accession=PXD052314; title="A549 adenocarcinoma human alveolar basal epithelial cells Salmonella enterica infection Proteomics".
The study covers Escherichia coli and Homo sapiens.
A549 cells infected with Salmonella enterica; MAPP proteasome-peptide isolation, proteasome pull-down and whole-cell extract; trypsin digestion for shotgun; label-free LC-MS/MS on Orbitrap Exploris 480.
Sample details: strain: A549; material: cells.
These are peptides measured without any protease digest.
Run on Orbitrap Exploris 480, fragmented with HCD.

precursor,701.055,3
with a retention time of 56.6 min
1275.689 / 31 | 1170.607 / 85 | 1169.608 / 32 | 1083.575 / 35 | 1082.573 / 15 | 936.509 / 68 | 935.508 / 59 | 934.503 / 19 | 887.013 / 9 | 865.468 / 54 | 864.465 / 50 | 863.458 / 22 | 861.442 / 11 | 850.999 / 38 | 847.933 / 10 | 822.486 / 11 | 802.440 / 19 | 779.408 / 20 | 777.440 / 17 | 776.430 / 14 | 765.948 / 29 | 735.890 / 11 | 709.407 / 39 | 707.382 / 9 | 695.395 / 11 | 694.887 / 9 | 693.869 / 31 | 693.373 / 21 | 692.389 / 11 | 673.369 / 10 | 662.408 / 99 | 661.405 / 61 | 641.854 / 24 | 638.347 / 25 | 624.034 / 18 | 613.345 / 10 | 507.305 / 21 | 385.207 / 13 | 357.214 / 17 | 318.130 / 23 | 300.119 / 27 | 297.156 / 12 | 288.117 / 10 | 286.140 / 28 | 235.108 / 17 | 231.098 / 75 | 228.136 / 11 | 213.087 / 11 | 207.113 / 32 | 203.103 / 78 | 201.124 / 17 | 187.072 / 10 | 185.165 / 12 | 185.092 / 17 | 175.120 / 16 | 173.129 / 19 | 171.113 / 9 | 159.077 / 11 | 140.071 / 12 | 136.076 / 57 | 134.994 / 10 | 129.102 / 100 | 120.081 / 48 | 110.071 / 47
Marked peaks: y11 1275.689, y11++ 638.347, y14++ +SIQ 802.440, b2 +LG 171.113, b3 +D 286.140, b4 +V 385.207, y12-H2O++ 693.373, y12-NH3++ 693.869, a4 357.214, imm(Y) 136.076
Candidates, best first:
1) LGDVISIQPCPDVKYGKRI: 90%
Elemental formula: C94H157N25O27S; Calculated monoisotopic mass: 2100.1401 Da; Cleavages seen: 5 of 18; Protein: Transitional endoplasmic reticulum ATPase (VCP, P55072); Neutral mass: 2100.143 Da; Order taken from the database: L1-G2, S6-Q8, P9-I19